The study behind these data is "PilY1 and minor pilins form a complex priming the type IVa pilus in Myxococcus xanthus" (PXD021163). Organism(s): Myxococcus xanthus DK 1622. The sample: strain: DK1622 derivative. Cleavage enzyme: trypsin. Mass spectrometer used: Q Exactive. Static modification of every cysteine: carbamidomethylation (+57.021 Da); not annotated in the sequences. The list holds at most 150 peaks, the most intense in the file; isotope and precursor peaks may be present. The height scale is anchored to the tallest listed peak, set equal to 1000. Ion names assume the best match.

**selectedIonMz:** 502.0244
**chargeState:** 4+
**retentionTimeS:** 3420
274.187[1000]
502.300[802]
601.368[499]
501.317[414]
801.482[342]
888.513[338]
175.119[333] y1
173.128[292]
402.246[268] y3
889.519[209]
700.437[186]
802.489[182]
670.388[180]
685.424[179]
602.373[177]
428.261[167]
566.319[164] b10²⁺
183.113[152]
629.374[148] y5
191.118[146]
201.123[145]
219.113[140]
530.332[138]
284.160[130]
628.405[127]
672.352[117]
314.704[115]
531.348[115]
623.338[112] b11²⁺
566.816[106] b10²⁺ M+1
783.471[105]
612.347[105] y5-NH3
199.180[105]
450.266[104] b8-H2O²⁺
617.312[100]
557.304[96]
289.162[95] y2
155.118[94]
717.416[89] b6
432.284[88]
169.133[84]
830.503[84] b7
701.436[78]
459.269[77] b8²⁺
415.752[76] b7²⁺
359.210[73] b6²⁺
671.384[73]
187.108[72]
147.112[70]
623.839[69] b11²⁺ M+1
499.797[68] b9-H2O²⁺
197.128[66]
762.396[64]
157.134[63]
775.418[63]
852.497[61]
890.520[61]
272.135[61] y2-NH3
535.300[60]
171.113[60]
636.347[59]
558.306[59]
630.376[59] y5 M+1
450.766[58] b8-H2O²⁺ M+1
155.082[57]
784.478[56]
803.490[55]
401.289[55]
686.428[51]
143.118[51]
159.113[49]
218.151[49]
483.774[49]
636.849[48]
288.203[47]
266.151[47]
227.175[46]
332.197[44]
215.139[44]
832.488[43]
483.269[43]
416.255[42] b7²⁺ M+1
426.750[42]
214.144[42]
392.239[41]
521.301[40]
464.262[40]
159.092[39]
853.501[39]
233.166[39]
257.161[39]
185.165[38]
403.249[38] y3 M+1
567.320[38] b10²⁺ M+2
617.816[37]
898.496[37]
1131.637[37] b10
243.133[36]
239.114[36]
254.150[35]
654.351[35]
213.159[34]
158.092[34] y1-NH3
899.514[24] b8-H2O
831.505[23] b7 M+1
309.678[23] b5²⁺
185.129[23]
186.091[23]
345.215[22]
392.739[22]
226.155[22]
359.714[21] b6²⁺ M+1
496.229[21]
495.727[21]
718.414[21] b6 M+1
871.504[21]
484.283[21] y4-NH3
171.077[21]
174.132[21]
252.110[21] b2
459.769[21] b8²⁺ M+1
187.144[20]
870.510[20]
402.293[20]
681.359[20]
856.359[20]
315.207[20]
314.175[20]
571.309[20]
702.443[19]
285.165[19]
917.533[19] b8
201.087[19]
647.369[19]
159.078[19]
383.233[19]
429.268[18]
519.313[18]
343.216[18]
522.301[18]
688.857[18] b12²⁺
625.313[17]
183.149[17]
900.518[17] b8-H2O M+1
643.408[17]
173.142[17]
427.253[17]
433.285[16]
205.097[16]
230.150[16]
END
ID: NHRLPVISVDNMQVINR, 99%
Modifications: none
Calculated monoisotopic mass: 2004.0687 Da
Matched intensity: 20%
Bonds covered: 11 of 16
Protein match: Teichoic acid biosynthesis protein (MXAN_1404, Q1DCG2)
Residues: 115-131
Measured neutral mass: 2004.068 Da
Order not shown by the fragments: N1-H2, R3-P5, V9-D10, Q13-V14
Likely interfering peptide: ISTVAELIR (2+), giving b2 201.12, y2 288.20, y3 401.29, y4 530.33, y5 601.37, y6 700.44, y7 801.48, y8 888.51